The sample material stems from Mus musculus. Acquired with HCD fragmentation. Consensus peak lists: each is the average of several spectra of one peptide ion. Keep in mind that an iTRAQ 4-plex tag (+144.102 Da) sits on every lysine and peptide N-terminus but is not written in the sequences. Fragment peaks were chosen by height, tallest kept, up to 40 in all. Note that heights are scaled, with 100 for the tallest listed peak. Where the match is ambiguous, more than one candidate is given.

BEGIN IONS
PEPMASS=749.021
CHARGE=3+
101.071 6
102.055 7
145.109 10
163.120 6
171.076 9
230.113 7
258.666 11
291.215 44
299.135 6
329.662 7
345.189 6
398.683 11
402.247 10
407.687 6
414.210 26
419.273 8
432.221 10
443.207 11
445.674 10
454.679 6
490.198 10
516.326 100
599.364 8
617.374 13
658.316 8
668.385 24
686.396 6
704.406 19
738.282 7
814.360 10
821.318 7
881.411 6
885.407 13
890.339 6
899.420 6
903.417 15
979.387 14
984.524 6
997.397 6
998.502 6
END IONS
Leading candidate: AES[Phospho]PETSAVESTQSTPQK (moderate) / AESPET[Phospho]SAVESTQSTPQK (very weak) / AESPETS[Phospho]AVESTQSTPQK (very weak)
Too few site-determining ions to place the modification firmly.
Protein match: Sister chromatid cohesion protein PDS5 homolog B (Pds5b, Q4VA53) | Position in protein: 1354-1371
Fragment matches (top candidate): 516.326: y3+; 291.215: y1+; 414.210: b3-H3PO4+; 704.406: y5+; 979.387: b8-H2O+; 617.374: y4+; 258.666: y3++; 402.247: y2-NH3+; 145.109: whole tag; 599.364: y4-H2O+; 419.273: y2+; 821.318: b6-H2O+; 102.055: E immonium; 230.113: int. TQ; 738.282: b5+; 101.071: Q immonium; 345.189: b2+; 997.397: b8+; 686.396: y5-H2O+; 899.420: b8-H3PO4+